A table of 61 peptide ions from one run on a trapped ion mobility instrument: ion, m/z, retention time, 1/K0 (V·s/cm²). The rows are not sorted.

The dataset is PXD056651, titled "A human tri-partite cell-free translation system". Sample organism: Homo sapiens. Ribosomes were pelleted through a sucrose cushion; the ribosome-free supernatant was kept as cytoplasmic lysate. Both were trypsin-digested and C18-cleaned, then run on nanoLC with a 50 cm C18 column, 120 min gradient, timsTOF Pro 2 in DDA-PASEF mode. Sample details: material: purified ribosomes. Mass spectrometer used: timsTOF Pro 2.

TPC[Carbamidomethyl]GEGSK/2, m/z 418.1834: 4.8 min, 1/K0 0.740
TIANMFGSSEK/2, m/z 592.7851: 50.4 min, 1/K0 0.884
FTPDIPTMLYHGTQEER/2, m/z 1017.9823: 76.0 min, 1/K0 1.184
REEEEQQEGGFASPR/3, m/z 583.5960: 20.1 min, 1/K0 0.852
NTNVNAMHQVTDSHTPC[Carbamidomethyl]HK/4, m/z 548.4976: 19.2 min, 1/K0 0.757
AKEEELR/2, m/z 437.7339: 8.9 min, 1/K0 0.772
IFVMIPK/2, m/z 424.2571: 71.4 min, 1/K0 0.777
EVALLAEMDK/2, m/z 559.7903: 70.2 min, 1/K0 0.862
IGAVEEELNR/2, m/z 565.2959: 38.8 min, 1/K0 0.874
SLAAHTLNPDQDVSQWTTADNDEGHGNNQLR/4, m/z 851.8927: 59.7 min, 1/K0 0.978
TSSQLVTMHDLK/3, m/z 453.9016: 40.0 min, 1/K0 0.767
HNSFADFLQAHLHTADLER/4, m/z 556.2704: 79.4 min, 1/K0 0.810
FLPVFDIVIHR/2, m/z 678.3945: 101.4 min, 1/K0 0.980
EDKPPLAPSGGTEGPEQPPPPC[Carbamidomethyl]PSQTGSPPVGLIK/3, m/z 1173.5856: 72.2 min, 1/K0 1.106
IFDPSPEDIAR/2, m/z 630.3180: 62.1 min, 1/K0 0.930
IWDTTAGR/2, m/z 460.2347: 28.5 min, 1/K0 0.777
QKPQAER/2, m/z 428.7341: 1.9 min, 1/K0 0.760
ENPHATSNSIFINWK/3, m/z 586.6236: 64.0 min, 1/K0 0.804
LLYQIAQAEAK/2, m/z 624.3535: 57.5 min, 1/K0 0.925
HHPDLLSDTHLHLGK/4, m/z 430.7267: 43.5 min, 1/K0 0.717
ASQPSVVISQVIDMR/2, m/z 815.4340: 87.1 min, 1/K0 1.066
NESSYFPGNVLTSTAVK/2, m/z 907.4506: 77.6 min, 1/K0 1.115
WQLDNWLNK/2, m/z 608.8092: 81.4 min, 1/K0 0.904
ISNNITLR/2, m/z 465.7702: 35.1 min, 1/K0 0.800
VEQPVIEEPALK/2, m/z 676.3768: 58.3 min, 1/K0 0.955
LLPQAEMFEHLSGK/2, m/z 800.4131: 75.1 min, 1/K0 1.079
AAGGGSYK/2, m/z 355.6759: 5.6 min, 1/K0 0.679
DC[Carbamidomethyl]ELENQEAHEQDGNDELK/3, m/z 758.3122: 30.9 min, 1/K0 0.902
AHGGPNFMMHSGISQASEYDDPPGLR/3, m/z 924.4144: 62.2 min, 1/K0 0.991
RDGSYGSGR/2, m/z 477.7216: 5.2 min, 1/K0 0.794
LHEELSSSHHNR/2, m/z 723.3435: 8.8 min, 1/K0 1.000
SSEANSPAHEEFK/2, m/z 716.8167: 15.6 min, 1/K0 0.961
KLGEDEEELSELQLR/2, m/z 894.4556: 63.0 min, 1/K0 1.092
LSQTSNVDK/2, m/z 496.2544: 10.3 min, 1/K0 0.803
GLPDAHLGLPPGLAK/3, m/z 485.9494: 73.2 min, 1/K0 0.839
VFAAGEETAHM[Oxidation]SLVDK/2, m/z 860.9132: 40.2 min, 1/K0 1.131
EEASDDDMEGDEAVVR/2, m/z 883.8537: 37.5 min, 1/K0 1.052
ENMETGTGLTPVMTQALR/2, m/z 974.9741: 77.6 min, 1/K0 1.142
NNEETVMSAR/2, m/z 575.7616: 20.7 min, 1/K0 0.870
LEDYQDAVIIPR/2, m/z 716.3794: 70.1 min, 1/K0 1.011
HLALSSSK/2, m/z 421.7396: 12.0 min, 1/K0 0.787
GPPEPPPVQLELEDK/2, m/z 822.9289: 71.4 min, 1/K0 1.034
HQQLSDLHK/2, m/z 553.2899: 10.9 min, 1/K0 0.860
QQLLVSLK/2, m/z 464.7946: 58.2 min, 1/K0 0.837
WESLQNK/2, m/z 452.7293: 23.2 min, 1/K0 0.787
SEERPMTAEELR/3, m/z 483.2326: 26.8 min, 1/K0 0.761
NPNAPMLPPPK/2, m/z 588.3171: 44.9 min, 1/K0 0.917
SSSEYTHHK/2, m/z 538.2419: 1.7 min, 1/K0 0.823
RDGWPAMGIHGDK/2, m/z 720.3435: 36.0 min, 1/K0 0.966
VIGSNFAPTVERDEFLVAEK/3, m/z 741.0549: 77.9 min, 1/K0 0.944
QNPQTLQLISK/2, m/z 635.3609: 51.6 min, 1/K0 0.930
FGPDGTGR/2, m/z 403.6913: 17.9 min, 1/K0 0.722
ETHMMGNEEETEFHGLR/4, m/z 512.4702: 42.4 min, 1/K0 0.795
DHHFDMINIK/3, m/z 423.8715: 48.8 min, 1/K0 0.766
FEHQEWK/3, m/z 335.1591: 17.4 min, 1/K0 0.690
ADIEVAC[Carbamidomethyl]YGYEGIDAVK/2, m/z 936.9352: 74.8 min, 1/K0 1.109
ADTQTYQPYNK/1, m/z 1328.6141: 21.0 min, 1/K0 1.543
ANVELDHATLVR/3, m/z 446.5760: 43.3 min, 1/K0 0.784
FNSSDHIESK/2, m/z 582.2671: 12.2 min, 1/K0 0.897
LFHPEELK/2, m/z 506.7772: 36.4 min, 1/K0 0.902
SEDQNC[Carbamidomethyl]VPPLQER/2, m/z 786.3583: 37.6 min, 1/K0 1.012